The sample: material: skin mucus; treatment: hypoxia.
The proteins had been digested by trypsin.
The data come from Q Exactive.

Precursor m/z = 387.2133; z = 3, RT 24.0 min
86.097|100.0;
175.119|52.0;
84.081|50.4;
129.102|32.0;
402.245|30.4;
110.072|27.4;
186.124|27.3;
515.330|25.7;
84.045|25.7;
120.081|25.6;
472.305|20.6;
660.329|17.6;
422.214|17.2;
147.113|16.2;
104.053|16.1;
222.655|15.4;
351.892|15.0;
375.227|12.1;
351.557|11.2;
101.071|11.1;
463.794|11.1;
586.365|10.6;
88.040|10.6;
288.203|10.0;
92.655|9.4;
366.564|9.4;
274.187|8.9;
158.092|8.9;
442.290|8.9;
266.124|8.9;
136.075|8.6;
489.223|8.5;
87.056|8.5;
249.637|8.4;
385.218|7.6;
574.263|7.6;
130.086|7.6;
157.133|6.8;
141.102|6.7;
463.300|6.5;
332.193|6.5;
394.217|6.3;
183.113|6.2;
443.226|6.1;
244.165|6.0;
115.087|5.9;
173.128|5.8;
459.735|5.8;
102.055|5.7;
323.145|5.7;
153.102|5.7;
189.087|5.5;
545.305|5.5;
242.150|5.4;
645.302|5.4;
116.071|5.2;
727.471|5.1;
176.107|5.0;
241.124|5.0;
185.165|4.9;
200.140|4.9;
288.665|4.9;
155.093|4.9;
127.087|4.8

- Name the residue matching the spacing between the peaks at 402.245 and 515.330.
  The spacing of 113.085 matches leucine or isoleucine (L/I), whose residue mass is 113.084.

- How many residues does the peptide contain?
  10 residues in total.

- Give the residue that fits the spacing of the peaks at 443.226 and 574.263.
  Difference 131.037, in line with methionine (M) (residue mass 131.040).

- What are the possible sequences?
  AKQDMALQVR - confident, 99%

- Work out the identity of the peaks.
  86.097,imm L/I
175.119,y1
84.081,imm K-NH3
402.245,y3
515.330,y4
84.045,imm Q-NH3
104.053,imm M
101.071,imm Q
586.365,y5
88.040,imm D
274.187,y2
158.092,y1-NH3
385.218,y3-NH3
574.263,b5
183.113,b2-NH3
443.226,b4
645.302,b6
200.140,b2

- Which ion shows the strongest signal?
  m/z 86.097 is assigned as imm L/I, that is, the immonium ion of leucine or isoleucine.

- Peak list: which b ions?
  b2, b4, b5 and b6.